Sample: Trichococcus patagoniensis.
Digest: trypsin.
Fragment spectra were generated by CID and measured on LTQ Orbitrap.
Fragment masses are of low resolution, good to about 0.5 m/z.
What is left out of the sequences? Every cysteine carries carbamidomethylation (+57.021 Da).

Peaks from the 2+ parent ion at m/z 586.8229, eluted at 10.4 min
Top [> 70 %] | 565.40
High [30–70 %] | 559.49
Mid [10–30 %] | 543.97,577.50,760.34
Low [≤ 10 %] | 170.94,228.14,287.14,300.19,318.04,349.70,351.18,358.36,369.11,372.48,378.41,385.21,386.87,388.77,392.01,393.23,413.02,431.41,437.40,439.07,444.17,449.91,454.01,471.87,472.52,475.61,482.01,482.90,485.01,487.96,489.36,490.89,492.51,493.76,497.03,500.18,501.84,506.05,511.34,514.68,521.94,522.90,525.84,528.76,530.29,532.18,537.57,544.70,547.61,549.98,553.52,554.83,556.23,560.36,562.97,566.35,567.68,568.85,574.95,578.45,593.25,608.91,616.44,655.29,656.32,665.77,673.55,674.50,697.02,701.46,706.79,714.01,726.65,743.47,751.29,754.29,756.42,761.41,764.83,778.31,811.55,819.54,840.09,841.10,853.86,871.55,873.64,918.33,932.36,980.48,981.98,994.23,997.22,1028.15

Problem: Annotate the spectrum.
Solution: 431.41 y3 +KQR | 559.49 y4 +Q | 616.44 y5 +G | 673.55 y6 +G | 760.34 y7 +S | 873.64 y8 +L | 300.19 b3 +IGE | 577.50 prec-H2O^2 | 560.36 y4 iso1 | 674.50 y6 iso1 | 761.41 y7 iso1

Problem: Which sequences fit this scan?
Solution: IGELSGGQKQR
Posterior probability: 99%

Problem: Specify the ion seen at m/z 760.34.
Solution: The peak at m/z 760.34 is the ion y7, which here means the last 7 residues (SGGQKQR), charge 1+.

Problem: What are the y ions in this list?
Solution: y3, y4, y5, y6, y7 and y8.